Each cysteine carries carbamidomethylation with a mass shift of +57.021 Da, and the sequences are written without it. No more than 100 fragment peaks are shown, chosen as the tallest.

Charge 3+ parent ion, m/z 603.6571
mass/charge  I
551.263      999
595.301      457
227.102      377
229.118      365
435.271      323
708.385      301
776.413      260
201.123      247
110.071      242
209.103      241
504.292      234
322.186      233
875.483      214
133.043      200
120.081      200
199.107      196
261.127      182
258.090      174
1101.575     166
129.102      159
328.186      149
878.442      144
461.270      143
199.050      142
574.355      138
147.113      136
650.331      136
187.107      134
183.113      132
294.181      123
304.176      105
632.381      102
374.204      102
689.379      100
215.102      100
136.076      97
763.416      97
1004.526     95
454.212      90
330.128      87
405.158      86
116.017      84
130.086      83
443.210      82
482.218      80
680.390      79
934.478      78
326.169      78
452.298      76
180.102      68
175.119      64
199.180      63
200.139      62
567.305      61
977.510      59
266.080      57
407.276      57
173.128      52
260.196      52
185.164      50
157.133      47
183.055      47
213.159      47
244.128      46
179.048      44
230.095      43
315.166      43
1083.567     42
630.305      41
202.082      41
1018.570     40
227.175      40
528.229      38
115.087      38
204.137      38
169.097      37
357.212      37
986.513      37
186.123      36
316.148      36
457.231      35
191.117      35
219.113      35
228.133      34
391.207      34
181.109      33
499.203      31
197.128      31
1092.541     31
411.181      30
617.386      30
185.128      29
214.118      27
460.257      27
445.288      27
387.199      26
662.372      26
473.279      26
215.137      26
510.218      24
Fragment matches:
ion	m/z
y1	147.11
y2	260.20
y4	461.27
y5	574.36
y6	689.38
y7	776.41
y8	875.48
y9	1004.53
y10	1101.58
b2	209.10
b3	322.19
b4	435.27
b5	595.30
b6	708.39
b8	934.48
y1-H2O	129.10
y1-NH3	130.09
y3-NH3	357.21
y9-H2O	986.51
y10-H2O	1083.57
b3-H2O	304.18
a2	181.11
a4	407.28
a5	567.31
a6	680.39
int. LSN	315.17
int. EVS	316.15
int. PEV	326.17
int. PEVSD	528.23
imm H	110.07
imm C(cam)	133.04
Sequence: HALICLPEVSDLSNLK
How sure: 0.99
Also possible: none
Chemical formula: C79H133N21O25S
Calculated mass: 1807.9502 Da
Precursor error: -0.4 ppm
Intensity explained: 39%
Cleavages seen: 13 of 15
Observed mass: 1807.949 Da
Order not shown by the fragments: H1-A2, S13-N14

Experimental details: Species listed for the study: Spodoptera frugiperda and Trichoplusia ni. Experimental condition: strain: Sf21; material: cells; extract: tryptic peptides, high pH reversed-phase prefractionated; method: MaxQuant Andromeda peak list, HCD FTMS. enzyme=trypsin. Note that fragments of known charge are reported as if singly charged.